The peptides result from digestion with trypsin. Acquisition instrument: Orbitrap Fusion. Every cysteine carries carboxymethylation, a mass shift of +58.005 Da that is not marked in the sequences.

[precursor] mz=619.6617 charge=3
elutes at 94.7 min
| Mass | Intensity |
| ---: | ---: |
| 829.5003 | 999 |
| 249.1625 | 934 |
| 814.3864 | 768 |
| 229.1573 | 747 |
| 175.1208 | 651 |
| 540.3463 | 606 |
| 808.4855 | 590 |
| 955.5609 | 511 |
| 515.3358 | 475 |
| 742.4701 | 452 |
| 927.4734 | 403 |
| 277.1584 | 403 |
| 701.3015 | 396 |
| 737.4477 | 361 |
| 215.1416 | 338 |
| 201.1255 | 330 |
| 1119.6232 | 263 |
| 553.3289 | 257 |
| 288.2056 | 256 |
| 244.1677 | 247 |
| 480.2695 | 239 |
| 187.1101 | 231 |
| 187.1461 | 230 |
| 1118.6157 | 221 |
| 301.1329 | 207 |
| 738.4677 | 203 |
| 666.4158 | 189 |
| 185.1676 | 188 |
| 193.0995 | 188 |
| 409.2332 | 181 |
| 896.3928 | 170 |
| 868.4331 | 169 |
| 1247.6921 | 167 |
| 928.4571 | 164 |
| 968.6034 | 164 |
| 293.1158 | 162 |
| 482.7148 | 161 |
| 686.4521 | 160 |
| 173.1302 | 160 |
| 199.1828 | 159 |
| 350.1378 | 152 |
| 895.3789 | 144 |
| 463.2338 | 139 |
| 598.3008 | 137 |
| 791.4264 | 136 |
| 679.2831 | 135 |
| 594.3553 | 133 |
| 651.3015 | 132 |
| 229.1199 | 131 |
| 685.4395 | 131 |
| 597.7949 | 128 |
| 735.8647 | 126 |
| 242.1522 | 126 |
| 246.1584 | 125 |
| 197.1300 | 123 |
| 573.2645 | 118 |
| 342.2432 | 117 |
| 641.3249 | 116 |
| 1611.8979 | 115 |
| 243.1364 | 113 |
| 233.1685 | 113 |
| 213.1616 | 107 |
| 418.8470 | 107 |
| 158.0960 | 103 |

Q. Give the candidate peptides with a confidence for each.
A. LYLGYEYFAAIQHLR (confidence 99%)

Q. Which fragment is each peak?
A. 158.0960 (y1-NH3) | 175.1208 (y1) | 249.1625 (a2) | 277.1584 (b2) | 288.2056 (y2) | 350.1378 (internal-GYE) | 553.3289 (y4) | 666.4158 (y5) | 737.4477 (y6) | 808.4855 (y7) | 955.5609 (y8) | 1118.6157 (y9) | 1119.6232 (y9 iso1)

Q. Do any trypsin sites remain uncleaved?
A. No site was missed.

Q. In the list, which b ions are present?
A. b2.

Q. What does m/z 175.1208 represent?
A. m/z 175.1208 is due to y1, that is, the last residue (R), charge 1+.

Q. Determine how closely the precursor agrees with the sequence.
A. Calculated m/z: 619.6613; error: +0.6 ppm.